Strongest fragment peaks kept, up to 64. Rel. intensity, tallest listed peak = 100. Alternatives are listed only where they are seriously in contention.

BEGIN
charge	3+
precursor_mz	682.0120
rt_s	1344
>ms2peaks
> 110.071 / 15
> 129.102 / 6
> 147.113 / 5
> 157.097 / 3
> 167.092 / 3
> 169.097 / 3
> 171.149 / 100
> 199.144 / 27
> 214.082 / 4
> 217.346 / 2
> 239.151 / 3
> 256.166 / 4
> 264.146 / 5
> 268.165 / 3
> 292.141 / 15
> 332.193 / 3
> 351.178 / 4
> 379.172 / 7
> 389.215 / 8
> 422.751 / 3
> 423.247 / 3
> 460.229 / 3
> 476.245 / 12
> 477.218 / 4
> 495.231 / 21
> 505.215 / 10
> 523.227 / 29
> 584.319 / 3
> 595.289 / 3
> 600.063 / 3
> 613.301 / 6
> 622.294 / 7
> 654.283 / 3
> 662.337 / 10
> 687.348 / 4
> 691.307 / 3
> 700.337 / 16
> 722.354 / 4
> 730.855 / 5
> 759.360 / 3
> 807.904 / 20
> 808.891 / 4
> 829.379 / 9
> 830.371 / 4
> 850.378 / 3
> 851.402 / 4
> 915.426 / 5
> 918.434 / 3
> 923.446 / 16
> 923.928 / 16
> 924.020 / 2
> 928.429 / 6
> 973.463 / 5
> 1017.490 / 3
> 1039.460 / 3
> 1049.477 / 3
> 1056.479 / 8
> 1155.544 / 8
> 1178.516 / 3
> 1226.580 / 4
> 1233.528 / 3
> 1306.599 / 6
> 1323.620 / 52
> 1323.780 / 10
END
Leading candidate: VVGSSPGHPAVQVESHSGGQK (secure)
Modifications: none | Share of listed intensity explained: 51% | Observed mass: 2043.014 Da
Identified fragments: a2 171.149, b2 199.144, y16++ 807.904, y7 700.337, y19++ 923.446, imm H 110.071, internal PGH 292.141, y5 476.245, y13++ 662.337, y8 829.379, y4 389.215, internal SPGH 379.172, y1-H2O 129.102, y6 613.301, y1 147.113, b3 256.166, y14-NH3++ 722.354, internal PA 169.097, internal PGHPA 460.229, y3 332.193, internal PAV 268.165, internal VG 157.097

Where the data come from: The sample material stems from Homo sapiens. The sample: clinical group: histologically normal; time: adult; material: CD8+ T cells; extract: basic reversed-phase peptide fractionation; method: basic reversed-phase fractionation, LTQ Orbitrap Elite; fraction: 04. Proteins were digested with trypsin. How were the ions fragmented? By HCD.